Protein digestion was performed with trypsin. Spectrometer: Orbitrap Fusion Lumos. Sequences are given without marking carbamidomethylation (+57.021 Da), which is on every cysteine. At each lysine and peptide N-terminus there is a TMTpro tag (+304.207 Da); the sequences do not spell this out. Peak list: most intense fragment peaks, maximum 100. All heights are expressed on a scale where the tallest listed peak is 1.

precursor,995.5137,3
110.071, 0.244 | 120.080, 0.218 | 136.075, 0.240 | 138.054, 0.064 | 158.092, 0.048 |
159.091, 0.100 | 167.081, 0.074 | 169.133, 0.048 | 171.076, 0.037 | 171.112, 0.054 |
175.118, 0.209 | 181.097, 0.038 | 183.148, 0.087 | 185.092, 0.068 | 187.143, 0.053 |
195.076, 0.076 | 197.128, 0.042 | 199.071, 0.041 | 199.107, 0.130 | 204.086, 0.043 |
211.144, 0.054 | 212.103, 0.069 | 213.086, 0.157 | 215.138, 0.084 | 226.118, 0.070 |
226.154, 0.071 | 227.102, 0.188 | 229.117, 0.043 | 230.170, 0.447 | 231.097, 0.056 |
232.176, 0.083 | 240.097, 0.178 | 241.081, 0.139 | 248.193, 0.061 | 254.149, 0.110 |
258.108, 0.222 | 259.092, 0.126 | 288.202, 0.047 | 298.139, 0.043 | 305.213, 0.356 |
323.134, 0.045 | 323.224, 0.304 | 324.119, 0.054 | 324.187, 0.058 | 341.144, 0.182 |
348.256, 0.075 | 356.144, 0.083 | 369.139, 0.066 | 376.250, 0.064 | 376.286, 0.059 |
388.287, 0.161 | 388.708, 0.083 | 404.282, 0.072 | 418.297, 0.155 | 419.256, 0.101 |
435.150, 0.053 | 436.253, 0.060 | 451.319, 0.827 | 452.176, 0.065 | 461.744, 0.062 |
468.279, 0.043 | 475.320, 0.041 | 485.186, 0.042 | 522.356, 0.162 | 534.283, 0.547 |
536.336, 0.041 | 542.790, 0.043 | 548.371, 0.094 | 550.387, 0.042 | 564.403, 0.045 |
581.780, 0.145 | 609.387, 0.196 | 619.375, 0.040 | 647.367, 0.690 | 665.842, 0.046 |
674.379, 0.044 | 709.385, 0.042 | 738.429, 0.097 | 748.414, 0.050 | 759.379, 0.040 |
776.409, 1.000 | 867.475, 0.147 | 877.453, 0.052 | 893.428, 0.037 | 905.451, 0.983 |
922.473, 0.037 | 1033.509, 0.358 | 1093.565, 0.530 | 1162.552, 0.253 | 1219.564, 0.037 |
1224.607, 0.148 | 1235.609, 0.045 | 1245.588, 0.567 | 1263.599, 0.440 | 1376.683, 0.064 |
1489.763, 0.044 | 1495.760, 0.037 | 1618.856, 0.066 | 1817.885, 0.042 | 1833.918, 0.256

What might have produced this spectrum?
NDIEEQETLLGTIMPEEESAK
P(correct): 99%

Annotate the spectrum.
LG internal at 171.112; TL-CO internal at 187.143; TL-H2O internal at 197.128; PE-CO internal at 199.107; ET-H2O internal at 213.086; TL internal at 215.138; PE internal at 227.102; DI internal at 229.117; ET internal at 231.097; EQ-H2O internal at 240.097; EE-H2O internal at 241.081; EQ internal at 258.108; EE internal at 259.092; whole tag at 305.213; PEE internal at 356.144; b1 at 419.256; y1 at 451.319; PEEE internal at 485.186; y2 at 522.356; b2 at 534.283; y3 at 609.387; a3 at 619.375; b3 at 647.367; y4 at 738.429; a4 at 748.414; b4-NH3 at 759.379; b4 at 776.409; y5 at 867.475; a5 at 877.453; b5 at 905.451; b6 at 1033.509; y7 at 1093.565; b7 at 1162.552; y8 at 1224.607; a8 at 1235.609; b8-H2O at 1245.588; b8 at 1263.599; b9 at 1376.683; b10 at 1489.763; y11 at 1495.760

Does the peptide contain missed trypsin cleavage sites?
Count: 0.

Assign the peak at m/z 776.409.
Ion b4 is the peak at m/z 776.409: the first 4 residues (NDIE), charge 1+.